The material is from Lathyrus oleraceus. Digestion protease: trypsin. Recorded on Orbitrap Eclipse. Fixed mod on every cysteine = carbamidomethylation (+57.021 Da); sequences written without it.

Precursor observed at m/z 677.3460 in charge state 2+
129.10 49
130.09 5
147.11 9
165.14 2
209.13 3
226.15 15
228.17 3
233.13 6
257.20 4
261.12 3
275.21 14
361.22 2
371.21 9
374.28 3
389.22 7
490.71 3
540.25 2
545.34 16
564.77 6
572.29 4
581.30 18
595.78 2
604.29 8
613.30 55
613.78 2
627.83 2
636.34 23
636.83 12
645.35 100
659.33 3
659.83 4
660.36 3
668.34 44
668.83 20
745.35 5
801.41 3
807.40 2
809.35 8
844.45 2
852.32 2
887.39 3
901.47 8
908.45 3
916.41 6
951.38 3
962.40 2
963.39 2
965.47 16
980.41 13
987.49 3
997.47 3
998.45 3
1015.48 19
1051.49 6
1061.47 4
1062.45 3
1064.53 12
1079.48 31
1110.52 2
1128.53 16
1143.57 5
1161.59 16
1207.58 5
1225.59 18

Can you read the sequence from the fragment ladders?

Neutral precursor mass: 1352.677 Da, from m/z 677.3460 at charge 2+.

From a start of water plus a proton (19.018), the y ions read from the C-terminal end:
y1 147.11: +128.09 = K
y2 275.21: +128.10 = K
y3 374.28: +99.07 = V
y5 545.34: +171.06 = a gap consistent with G + N
y6 660.36: +115.02 = D
y7 807.40: +147.04 = M(+15.99)
y8 908.45: +101.05 = T
y9 965.47: +57.02 = G
y10 1128.53: +163.06 = Y
y11 1225.59: +97.06 = P
The last y ion falls 128.09 short of MH+, which corresponds to K

b ladder, starting at 1.007 for a proton, read from the N-terminus:
b2 226.15: +225.14 = a gap consistent with K + P
b3 389.22: +163.07 = Y
b? 809.35: +420.13 = unidentified residues
b? 980.41: +171.06 = a gap consistent with G + N
b? 1079.48: +99.07 = V
b? 1207.58: +128.10 = K
How far from the last b ion to MH+ minus water? 128.09 = K

The steps fix KPYGTM(+15.99)D[171.06]VKK, where a mass stands for residues that they leave open.

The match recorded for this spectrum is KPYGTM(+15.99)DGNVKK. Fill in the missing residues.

The gap of 171.06 is GN, calculated 171.064.
Total: 1352.676 Da calculated, 1352.677 Da from the precursor.

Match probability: 0.99
Peaks accounted for: 147.11 = y1; 275.21 = y2; 374.28 = y3; 545.34 = y5; 660.36 = y6; 807.40 = y7; 908.45 = y8; 965.47 = y9; 1128.53 = y10; 564.77 = y10 2+; 1225.59 = y11; 613.30 = y11 2+; 226.15 = b2; 389.22 = b3; 809.35 = b7; 980.41 = b9; 490.71 = b9 2+; 1079.48 = b10; 540.25 = b10 2+; 1207.58 = b11; 604.29 = b11 2+; 129.10 = y1-H2O; 130.09 = y1-NH3; 257.20 = y2-H2O; 844.45 = y8-CH4SO; 901.47 = y9-CH4SO; 1064.53 = y10-CH4SO; 1110.52 = y10-H2O; 1161.59 = y11-CH4SO; 581.30 = y11-CH4SO 2+; 209.13 = b2-NH3; 371.21 = b3-H2O; 745.35 = b7-CH4SO; 916.41 = b9-CH4SO; 962.40 = b9-H2O; 963.39 = b9-NH3; 1015.48 = b10-CH4SO; 1061.47 = b10-H2O; 1062.45 = b10-NH3; 1143.57 = b11-CH4SO; 595.78 = b11-NH3 2+; 361.22 = a3; 1051.49 = a10; 645.35 = parent-CH4SO 2+; 668.34 = parent-H2O 2+; 668.83 = parent-NH3 2+; 228.17 = internal VK; 233.13 = internal PY-CO; 261.12 = internal PY